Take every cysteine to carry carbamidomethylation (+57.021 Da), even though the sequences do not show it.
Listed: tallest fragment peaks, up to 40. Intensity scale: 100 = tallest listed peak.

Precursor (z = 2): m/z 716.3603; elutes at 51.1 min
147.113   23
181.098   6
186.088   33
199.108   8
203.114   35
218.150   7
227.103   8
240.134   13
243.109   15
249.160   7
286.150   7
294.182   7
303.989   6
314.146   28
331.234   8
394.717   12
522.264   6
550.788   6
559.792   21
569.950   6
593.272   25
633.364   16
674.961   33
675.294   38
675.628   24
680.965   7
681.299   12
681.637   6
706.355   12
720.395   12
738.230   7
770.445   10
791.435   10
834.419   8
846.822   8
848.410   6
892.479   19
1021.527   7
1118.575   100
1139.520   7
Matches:
- AGGQPETASPELFK - 99%
Elemental formula: C63H98N16O22; Calculated monoisotopic mass: 1430.7042 Da; Share of listed intensity explained: 51%; Bonds covered: 9 of 13; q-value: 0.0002; Residues whose order the peaks leave open: A1-G3, P10-L12
Fragment matches:
- y1, 147.113
- y2, 294.182
- y5, 633.364
- y6, 720.395
- y7, 791.435
- y8, 892.479
- y9, 1021.527
- y10, 1118.575
- y10²⁺, 559.792
- b3, 186.088
- b4, 314.146
- y10-H2O²⁺, 550.788
- a4, 286.150
- int. PE-CO, 199.108
- int. PE, 227.103
- int. GGQ, 243.109
Probable second peptide in the scan: ASVPTIQDQASAM(+15.99)QLSQCAK (3+), giving y2 218.150, y5 593.272, y6 706.355, y7 834.419, y10 1139.520

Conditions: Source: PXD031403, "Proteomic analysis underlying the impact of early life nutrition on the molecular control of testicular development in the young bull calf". The sample analysed here came from Bos taurus. The sample: material: testes parenchyma. For digestion, trypsin was used. The fragmentation method was HCD, and the measurements were made on Q Exactive.